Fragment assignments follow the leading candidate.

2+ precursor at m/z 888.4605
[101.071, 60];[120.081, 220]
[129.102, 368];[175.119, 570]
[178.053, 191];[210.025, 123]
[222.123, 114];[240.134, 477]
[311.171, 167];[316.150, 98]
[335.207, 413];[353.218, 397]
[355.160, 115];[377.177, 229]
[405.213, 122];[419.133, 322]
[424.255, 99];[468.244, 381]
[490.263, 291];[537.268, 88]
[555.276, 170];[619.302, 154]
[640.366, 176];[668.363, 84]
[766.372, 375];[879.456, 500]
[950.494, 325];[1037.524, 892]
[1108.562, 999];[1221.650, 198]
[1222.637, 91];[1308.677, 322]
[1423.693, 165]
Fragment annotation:
175.119  y1 +R
377.177  y3 +SD
490.263  y4 +I
619.302  y5 +E
766.372  y6 +F
879.456  y7 +L
950.494  y8 +A
1037.524  y9 +S
1108.562  y10 +A
1221.650  y11 +L
1308.677  y12 +S
1423.693  y13 +D
240.134  b2 +(pyro)-QK
353.218  b3 +L
468.244  b4 +D
555.276  b5 +S
668.363  b6 +L
222.123  b2-H2O
335.207  b3-H2O
537.268  b5-H2O
640.366  a6
316.150  internal LDS
101.071  immonium Q
120.081  immonium F
Peptide matches:
1. (pyro)-QKLDSLASALFEISDR (99%)
Elemental formula: C78H126N20O27
Calculated mass: 1774.9101 Da
Precursor mass error: -2.1 ppm
Backbone bonds with an ion: 13 of 15
Measured neutral mass: 1774.906 Da
Residues whose order the peaks leave open: Q1-K2, S14-D15

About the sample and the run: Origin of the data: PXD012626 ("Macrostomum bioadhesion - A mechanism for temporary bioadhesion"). Organism(s): Macrostomum lignano. Cleavage enzyme: trypsin. Instrument: Q Exactive; fragmentation: HCD.